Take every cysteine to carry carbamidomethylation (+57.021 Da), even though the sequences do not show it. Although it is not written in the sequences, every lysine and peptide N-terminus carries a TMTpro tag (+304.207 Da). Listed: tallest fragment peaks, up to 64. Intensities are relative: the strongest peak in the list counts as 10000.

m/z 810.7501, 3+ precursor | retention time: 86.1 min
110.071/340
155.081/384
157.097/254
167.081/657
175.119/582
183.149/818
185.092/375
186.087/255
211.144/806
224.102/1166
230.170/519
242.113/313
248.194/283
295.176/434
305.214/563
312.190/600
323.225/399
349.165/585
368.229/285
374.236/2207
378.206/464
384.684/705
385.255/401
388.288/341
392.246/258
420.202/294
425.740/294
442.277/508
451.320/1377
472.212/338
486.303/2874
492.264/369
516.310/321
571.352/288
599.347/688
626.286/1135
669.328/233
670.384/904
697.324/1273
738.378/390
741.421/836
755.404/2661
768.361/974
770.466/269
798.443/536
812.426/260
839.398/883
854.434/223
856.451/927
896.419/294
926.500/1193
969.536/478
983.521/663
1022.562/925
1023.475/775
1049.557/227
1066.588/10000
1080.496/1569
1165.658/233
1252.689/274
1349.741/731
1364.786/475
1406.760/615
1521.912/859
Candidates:
- S(ph)PGAAAGQGPSVPLTPGDTPIR	0.99
Molecular formula: C96[13C]7H170N27[15N]2O36P; Monoisotopic mass: 2429.2276 Da; Error: +0.3 ppm; Intensity explained: 71%; Bond coverage: 17 of 21; Protein match: Fas-binding factor 1 (Fbf1, A2A870); Protein positions: 206-227; Organism: Mus musculus
Marked peaks:
m/z 175.119: y1
m/z 385.255: y3
m/z 486.303: y4
m/z 755.404: y7
m/z 378.206: y7 2+
m/z 856.451: y8
m/z 969.536: y9
m/z 1066.588: y10
m/z 1165.658: y11
m/z 1252.689: y12
m/z 1349.741: y13
m/z 1406.760: y14
m/z 472.212: b1
m/z 626.286: b3
m/z 697.324: b4
m/z 768.361: b5
m/z 839.398: b6
m/z 896.419: b7
m/z 368.229: y3-NH3
m/z 738.378: y7-NH3
m/z 1049.557: y10-NH3
m/z 599.347: b4-H3PO4
m/z 670.384: b5-H3PO4
m/z 741.421: b6-H3PO4
m/z 798.443: b7-H3PO4
m/z 926.500: b8-H3PO4
m/z 983.521: b9-H3PO4
m/z 669.328: a4
m/z 155.081: internal PG
m/z 157.097: internal PS-CO
m/z 167.081: internal PS-H2O
m/z 183.149: internal PL-CO
m/z 185.092: internal PS
m/z 186.087: internal GQ
m/z 211.144: internal PL
m/z 224.102: internal GPS-H2O
m/z 242.113: internal GPS
m/z 312.190: internal PLT
m/z 305.214: intact tag

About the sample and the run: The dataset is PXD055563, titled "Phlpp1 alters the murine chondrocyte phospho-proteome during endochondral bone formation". Sample from Mus musculus. Recorded for this sample: material: chondrocytes; extract: phosphopeptide enriched (Fe-NTA); fraction: 04. Digestion enzyme: trypsin. The instrument used was Orbitrap Fusion Lumos.